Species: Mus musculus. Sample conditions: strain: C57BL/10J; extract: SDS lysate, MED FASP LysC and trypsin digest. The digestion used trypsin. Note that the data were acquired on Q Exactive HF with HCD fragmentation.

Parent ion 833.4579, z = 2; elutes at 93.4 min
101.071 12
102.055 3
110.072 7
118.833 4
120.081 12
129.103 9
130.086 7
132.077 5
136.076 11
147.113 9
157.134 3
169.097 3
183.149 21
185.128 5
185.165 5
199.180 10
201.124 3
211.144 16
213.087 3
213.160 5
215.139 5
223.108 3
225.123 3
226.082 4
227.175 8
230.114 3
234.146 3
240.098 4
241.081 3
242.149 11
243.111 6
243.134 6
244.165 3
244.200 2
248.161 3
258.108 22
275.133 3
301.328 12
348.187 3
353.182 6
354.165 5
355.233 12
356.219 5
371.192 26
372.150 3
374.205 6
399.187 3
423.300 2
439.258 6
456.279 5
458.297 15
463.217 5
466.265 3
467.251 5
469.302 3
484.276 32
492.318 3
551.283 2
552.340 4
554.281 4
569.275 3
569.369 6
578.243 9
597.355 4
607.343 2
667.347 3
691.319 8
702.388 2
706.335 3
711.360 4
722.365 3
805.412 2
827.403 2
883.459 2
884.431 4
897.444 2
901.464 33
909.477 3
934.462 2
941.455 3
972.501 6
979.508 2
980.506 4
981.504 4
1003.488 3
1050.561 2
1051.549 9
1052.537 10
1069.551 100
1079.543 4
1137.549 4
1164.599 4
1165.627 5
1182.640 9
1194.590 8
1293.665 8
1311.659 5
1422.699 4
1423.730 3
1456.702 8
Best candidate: ILQELPAPLLDDNSK
How sure: secure
Mods: none; Elemental formula: C74H124N18O25; Calculated mass: 1664.8985 Da; Precursor mass error: +1.6 ppm; Intensity explained: 67%; Cleavages seen: 12 of 14; Order taken from the database: P8-L9
Ions assigned: {"y1": 147.11, "y2": 234.15, "y3": 348.19, "y4": 463.22, "y5": 578.24, "y6": 691.32, "y8": 901.46, "y9": 972.50, "y10": 1069.55, "y11": 1182.64, "b2": 227.18, "b3": 355.23, "b4": 484.28, "b5": 597.36, "y1-H2O": 129.10, "y1-NH3": 130.09, "y8-H2O": 883.46, "y8-NH3": 884.43, "y10-H2O": 1051.55, "y10-NH3": 1052.54, "y12-H2O": 1293.67, "y13-NH3": 1422.70, "y13-H2O(2+)": 711.36, "b4-H2O": 466.27, "b4-NH3": 467.25, "a2": 199.18, "a4": 456.28, "a5": 569.37, "PA internal": 169.10, "LP-CO internal": 183.15, "LP internal": 211.14, "EL-CO internal": 215.14, "EL-H2O internal": 225.12, "QE-CO internal": 230.11, "QE-H2O internal": 240.10, "LQ internal": 242.15, "EL internal": 243.13, "QE internal": 258.11, "LQE-H2O internal": 353.18, "LQE internal": 371.19, "PLLD internal": 439.26, "PAPLL internal": 492.32, "PLLDD internal": 554.28, "PAPLLD internal": 607.34, "immonium Q": 101.07, "immonium E": 102.06}